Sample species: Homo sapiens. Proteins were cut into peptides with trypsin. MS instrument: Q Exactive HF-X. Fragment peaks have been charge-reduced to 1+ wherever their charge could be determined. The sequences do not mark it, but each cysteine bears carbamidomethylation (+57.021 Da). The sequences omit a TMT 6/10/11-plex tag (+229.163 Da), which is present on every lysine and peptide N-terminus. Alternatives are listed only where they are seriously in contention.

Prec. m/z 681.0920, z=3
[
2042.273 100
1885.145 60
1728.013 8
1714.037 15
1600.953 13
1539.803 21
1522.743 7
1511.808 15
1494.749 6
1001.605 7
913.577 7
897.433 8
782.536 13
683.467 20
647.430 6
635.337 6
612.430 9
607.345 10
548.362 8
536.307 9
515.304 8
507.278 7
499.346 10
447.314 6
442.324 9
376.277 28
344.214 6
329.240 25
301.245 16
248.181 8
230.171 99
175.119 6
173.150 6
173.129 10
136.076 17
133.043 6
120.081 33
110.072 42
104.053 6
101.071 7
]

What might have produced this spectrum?
VLGLAVMPLRDVTAK
Reliability: 99%

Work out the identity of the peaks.
376.277: y(1), 447.314: y(2), 548.362: y(3), 647.430: y(4), 329.240: b(1), 442.324: b(2), 499.346: b(3), 612.430: b(4), 683.467: b(5), 782.536: b(6), 913.577: b(7), 301.245: a(1), 104.053: M immonium, 230.171: intact tag

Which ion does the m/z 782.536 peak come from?
Ion: b(6). m/z: 782.536. Corresponds to the first 6 residues (VLGLAV), charge 1+.

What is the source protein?
Protein unc-13 homolog B (UNC13B, O14795), residues 1525 to 1539.

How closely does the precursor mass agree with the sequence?
Since the calculated m/z is 681.0918, the error works out to +0.3 ppm.

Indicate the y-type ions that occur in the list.
y1, y2, y3 and y4.